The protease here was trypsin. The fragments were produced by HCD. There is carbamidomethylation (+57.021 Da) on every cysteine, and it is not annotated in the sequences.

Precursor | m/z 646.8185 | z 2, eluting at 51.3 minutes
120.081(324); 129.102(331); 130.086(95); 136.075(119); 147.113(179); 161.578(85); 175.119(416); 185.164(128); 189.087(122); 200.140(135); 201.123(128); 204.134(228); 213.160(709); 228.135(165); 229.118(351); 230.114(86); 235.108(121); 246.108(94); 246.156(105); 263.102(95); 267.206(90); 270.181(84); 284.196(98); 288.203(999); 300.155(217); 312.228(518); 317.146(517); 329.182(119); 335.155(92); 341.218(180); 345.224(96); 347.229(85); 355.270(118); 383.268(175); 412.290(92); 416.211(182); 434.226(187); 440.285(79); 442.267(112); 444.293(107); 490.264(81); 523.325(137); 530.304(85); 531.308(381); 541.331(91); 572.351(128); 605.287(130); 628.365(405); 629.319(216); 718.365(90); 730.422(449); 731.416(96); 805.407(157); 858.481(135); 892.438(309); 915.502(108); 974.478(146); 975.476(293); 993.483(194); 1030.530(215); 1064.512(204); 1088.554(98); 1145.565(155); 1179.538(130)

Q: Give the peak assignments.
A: y1+ +K (147.113) | y5+ (490.264) | y6+ +D (605.287) | y7+ +L (718.365) | y8+ +S (805.407) | y9+ +S (892.438) | y10+ +T (993.483) | y11+ +A (1064.512) | y12+ +D (1179.538) | b2+ +ID (229.118) | b3+ +A (300.155) | y1-H2O+ (129.102) | y1-NH3+ (130.086) | y2-H2O+ (200.140) | y10-H2O+ (975.476) | a2+ (201.123)

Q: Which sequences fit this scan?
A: IDATSSLDSNAAK 99%

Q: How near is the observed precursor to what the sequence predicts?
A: theoretical_mz=646.8201; error=-2.4 ppm.

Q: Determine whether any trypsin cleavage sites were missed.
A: No missed sites.